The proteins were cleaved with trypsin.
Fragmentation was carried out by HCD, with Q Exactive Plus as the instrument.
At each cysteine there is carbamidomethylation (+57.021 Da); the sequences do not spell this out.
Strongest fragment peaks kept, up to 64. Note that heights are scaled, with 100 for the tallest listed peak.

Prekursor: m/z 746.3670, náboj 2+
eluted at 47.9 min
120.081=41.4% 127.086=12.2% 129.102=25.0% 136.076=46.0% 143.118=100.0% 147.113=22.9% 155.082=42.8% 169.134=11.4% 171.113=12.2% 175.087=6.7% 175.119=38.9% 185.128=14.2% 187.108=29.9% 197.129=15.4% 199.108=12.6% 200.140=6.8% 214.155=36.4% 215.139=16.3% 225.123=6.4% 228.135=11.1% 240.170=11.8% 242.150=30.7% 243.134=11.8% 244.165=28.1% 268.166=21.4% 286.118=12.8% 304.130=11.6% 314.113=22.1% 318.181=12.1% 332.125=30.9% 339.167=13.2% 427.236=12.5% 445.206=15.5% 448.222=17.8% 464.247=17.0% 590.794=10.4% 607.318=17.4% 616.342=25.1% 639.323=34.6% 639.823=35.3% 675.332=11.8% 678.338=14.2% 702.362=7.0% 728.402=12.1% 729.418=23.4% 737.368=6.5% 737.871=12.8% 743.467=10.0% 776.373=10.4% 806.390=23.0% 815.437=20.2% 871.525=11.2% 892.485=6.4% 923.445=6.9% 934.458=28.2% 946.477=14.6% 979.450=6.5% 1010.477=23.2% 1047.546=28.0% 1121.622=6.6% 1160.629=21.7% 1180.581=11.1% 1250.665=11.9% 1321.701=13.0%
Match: DVPGISFTHFM[Oxidation]PK
ID confidence: 0.98
Other contenders: none
Modifications: oxidation on M11; Calculated monoisotopic mass: 1490.7228 Da
What each peak is:
immonium F 120.081
y11++ isotope 639.823
y11++ 639.323
a2 187.108
y2 244.165
y1-H2O 129.102
y8 1010.477
y1 147.113
internal PGI 268.166
y11-CH4SO++ 607.318
b5-H2O 464.247
y8-CH4SO 946.477
y5 675.332
y10 1180.581
y6 776.373
y10++ 590.794
y7 923.445
precursor-H2O++ 737.368